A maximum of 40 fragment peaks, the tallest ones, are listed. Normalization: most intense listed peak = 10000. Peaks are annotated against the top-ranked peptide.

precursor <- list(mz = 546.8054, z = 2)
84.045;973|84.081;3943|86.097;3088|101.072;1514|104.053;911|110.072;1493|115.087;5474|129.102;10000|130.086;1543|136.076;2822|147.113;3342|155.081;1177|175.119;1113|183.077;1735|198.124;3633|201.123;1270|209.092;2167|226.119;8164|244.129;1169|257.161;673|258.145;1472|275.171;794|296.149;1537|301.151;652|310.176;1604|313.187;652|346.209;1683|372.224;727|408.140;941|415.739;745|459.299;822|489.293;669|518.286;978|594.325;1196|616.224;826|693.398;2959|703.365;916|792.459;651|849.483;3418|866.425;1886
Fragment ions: 147.113 [y1], 310.176 [y2], 594.325 [y5], 693.398 [y6], 792.459 [y7], 849.483 [y8], 489.293 [y9^2], 244.129 [b2], 301.151 [b3], 129.102 [y1-H2O], 130.086 [y1-NH3], 226.119 [b2-H2O], 313.187 [internal-GVVG], 84.081 [imm K-NH3], 86.097 [imm L/I], 136.076 [imm Y]
First choice: DKGVVGNIYK (0.99)
Modified residues: none
Formula: C49H81N13O15
Mass error: -1.2 ppm
Share of listed intensity explained: 56%
Bond coverage: 7 of 9
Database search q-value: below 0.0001
Protein match: Ribonuclease, Rne/Rng family (MXAN_5640, Q1D0P4)
Order not fixed by the main ion series: G6-I8

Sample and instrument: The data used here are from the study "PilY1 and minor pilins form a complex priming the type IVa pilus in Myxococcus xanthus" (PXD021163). Taxonomy: Myxococcus xanthus DK 1622. The sample: strain: DK1622 derivative. The proteins underwent trypsin digestion. Tandem mass spectra were obtained on Q Exactive.